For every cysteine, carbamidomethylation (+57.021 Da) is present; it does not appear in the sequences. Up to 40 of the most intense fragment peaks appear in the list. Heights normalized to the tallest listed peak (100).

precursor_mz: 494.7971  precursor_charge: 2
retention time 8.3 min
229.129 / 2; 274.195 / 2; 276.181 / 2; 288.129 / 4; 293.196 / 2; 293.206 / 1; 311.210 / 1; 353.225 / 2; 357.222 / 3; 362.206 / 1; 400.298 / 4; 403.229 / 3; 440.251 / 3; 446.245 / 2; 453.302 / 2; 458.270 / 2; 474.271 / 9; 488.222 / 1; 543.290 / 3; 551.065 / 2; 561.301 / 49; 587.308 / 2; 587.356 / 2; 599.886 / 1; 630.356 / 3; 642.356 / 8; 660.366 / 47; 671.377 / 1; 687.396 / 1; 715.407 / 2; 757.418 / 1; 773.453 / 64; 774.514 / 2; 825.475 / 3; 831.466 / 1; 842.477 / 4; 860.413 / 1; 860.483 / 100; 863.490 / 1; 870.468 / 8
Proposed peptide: KSLVSAEVR
Estimated probability: 99%
Precursor mass error: +8.4 ppm
Explained intensity: 82%
Residues whose order the peaks leave open: V8-R9
What each peak is: 311.210 (b3-H2O) | 403.229 (y3) | 474.271 (y4) | 543.290 (y5-H2O) | 561.301 (y5) | 642.356 (y6-H2O) | 660.366 (y6) | 715.407 (b7) | 773.453 (y7) | 842.477 (y8-H2O) | 860.483 (y8)

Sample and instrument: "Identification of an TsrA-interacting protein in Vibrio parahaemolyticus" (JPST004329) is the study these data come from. Conditions of this sample: organism: Vibrio parahaemolyticus; strain: RIMD2210633. The proteins were cleaved with trypsin.